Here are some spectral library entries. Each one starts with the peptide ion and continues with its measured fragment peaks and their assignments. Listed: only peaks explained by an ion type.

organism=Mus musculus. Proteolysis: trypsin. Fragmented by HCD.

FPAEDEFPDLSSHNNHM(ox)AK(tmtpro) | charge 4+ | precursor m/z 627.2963
120.081; 100% F immonium
217.133; 24% a(2)
245.129; 16% b(2)
298.140; 13% int PAE
413.166; 17% int PAED
451.320; 56% y(1)
522.357; 37% y(2)
542.207; 9% int PAEDE
554.302; 8% y(7)-CH4SO^2
557.613; 23% y(12)^3
586.306; 9% y(7)^2
597.818; 10% y(8)-CH4SO^2
605.394; 13% y(3)-CH4SO
629.817; 17% y(8)^2
641.335; 21% y(9)-CH4SO^2
669.392; 10% y(3)
673.334; 39% y(9)^2
689.277; 29% b(6)
697.876; 9% y(10)-CH4SO^2
729.875; 15% y(10)^2
755.393; 9% y(11)-CH4SO^2
787.387; 14% y(11)^2
803.916; 33% y(12)-CH4SO^2
808.352; 8% a(7)
827.404; 10% y(12)-NH3^2
835.916; 57% y(12)^2
836.345; 20% b(7)
1048.425; 21% b(9)
Confidence in the match: 99%

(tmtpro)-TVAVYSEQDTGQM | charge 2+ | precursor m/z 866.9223
136.076; 24% Y immonium
150.058; 5% y(1)
159.076; 4% int TG
186.087; 14% int GQ
189.087; 7% int SE-CO
199.071; 6% int SE-H2O
217.082; 14% int SE
244.093; 9% int QD
260.106; 15% y(2)-H2O
261.090; 17% y(2)-NH3
278.117; 5% y(2)
287.135; 6% int TGQ
305.214; 3% cleaved tag
318.111; 8% y(3)-NH3
327.129; 4% int SEQ-H2O
335.138; 2% y(3)
345.140; 7% int SEQ
402.161; 4% int QDTG
406.262; 17% b(1)
460.167; 4% int SEQD
477.336; 3% a(2)
487.320; 3% b(2)-H2O
505.331; 22% b(2)
548.373; 4% a(3)
576.367; 65% b(3)
647.441; 9% a(4)
675.436; 100% b(4)
810.503; 6% a(5)
838.499; 52% b(5)
897.536; 2% a(6)
907.520; 9% b(6)-H2O
925.531; 21% b(6)
1036.563; 13% b(7)-H2O
1054.573; 25% b(7)
1182.632; 12% b(8)
1297.660; 16% b(9)
1398.710; 5% b(10)
1455.731; 3% b(11)
Confidence in the match: 99%